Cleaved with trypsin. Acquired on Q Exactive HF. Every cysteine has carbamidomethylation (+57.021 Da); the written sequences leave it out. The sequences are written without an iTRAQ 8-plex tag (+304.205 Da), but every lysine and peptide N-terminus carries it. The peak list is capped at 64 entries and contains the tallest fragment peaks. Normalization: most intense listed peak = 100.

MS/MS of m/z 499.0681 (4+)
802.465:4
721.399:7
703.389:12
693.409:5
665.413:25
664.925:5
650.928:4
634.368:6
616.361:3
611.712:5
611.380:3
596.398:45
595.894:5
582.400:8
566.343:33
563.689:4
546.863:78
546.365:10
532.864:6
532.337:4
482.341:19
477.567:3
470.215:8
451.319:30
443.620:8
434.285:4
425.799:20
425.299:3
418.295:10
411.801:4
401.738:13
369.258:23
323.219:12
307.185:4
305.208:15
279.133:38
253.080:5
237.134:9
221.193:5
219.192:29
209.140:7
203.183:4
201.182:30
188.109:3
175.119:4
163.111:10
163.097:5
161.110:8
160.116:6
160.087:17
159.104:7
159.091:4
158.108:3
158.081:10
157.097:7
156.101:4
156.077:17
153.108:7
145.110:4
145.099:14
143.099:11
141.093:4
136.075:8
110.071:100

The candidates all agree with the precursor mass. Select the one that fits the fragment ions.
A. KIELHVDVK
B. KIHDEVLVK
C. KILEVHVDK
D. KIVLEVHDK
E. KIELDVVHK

Selected: C, KILEVHVDK. b and y ions matched: 7 for A, 4 for B, 12 for C, 7 for D and 4 for E.

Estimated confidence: 99%
Identified fragments: 110.071 = imm H, 209.140 = internal-VH-CO, 237.134 = internal-VH, 305.208 = cleaved tag, 369.258 = b1^2+, 401.738 = y4^2+, 425.799 = b2^2+, 434.285 = y1-NH3, 443.620 = b6^3+, 451.319 = y1, 482.341 = b3^2+, 546.863 = b4^2+, 566.343 = y2, 596.398 = b5^2+, 664.925 = b6^2+, 665.413 = y3, 802.465 = y4